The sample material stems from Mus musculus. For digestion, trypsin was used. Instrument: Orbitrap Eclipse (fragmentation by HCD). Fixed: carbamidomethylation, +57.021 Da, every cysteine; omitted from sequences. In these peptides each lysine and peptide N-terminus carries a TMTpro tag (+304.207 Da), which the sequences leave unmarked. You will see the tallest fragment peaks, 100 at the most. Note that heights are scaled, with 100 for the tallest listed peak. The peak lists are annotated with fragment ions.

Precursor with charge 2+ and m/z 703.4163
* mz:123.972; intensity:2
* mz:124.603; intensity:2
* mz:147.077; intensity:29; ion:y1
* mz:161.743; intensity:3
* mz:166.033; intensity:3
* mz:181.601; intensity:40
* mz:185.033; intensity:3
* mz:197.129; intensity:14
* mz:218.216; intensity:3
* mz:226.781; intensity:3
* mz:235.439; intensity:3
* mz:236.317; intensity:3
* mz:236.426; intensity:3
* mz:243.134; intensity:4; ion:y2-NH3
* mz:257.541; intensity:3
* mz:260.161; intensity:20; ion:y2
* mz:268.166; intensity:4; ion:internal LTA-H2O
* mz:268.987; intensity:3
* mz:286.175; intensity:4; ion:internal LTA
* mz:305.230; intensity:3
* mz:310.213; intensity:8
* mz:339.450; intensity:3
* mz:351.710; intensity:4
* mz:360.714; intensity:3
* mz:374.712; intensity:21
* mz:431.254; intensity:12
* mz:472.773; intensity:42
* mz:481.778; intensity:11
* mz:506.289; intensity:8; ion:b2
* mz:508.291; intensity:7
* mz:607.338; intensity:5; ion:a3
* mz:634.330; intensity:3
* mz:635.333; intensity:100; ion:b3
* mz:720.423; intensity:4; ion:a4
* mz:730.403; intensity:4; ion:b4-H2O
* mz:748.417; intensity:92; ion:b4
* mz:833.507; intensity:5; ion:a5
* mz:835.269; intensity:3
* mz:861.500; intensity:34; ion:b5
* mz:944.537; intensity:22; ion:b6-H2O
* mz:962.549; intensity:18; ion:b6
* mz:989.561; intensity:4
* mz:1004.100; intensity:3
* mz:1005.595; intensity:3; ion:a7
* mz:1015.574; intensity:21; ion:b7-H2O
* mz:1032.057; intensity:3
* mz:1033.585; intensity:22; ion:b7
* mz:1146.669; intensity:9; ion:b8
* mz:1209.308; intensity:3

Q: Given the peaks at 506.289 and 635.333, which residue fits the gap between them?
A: The interval measures 129.044 and matches glutamate (E), residue mass 129.043.

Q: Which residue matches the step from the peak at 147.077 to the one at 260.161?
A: With a residue mass of 113.084, leucine or isoleucine (L/I) matches the gap of 113.084.

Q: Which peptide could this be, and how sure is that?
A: SNEILTAIIQ
Estimated confidence: almost certain, 99%